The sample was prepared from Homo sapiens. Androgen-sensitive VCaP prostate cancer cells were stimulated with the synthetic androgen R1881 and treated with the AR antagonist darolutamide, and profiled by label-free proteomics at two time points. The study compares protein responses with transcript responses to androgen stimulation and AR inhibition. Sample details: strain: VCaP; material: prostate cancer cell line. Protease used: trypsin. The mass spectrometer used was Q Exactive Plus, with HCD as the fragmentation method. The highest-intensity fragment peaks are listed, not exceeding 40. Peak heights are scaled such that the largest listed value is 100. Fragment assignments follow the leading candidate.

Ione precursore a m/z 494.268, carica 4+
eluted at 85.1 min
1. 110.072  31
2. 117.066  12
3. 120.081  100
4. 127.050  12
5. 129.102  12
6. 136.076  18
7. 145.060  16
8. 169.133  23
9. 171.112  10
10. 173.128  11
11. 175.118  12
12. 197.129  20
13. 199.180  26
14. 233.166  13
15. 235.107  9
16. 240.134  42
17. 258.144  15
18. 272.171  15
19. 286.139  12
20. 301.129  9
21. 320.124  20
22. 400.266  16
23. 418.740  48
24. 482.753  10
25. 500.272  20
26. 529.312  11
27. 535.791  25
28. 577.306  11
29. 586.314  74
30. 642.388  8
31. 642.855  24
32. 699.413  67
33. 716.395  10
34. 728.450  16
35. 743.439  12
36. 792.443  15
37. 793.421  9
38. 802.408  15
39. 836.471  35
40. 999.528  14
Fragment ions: 175.118 = y1 | 272.171 = y2 | 400.266 = y3 | 529.312 = y4 | 642.388 = y5 | 699.413 = y6 | 836.471 = y7 | 418.740 = y7(2+) | 999.528 = y8 | 500.272 = y8(2+) | 535.791 = y9(2+) | 586.314 = y10(2+) | 642.855 = y11(2+) | 716.395 = y12(2+) | 802.408 = y14(2+) | 145.060 = b2 | 258.144 = b3 | 577.306 = y10-18(2+) | 127.050 = b2-18 | 240.134 = b3-18 | 117.066 = a2 | 171.112 = int LG | 235.107 = int AY | 286.139 = int LGD | 301.129 = int YH | 320.124 = int GDF | 110.072 = Imm-H | 120.081 = Imm-F | 136.076 = Imm-Y
Ranked matches: {"GSLLGDFLTAYHGLEKPR": "99%"}
Modifications: none
Calculated monoisotopic mass: 1973.0371 Da
Bond coverage: 15 of 17
Source protein: E3 ubiquitin-protein ligase TRIM56 (TRIM56, Q9BRZ2)
Neutral mass: 1973.043 Da
Order taken from the database: G1-S2, G5-D6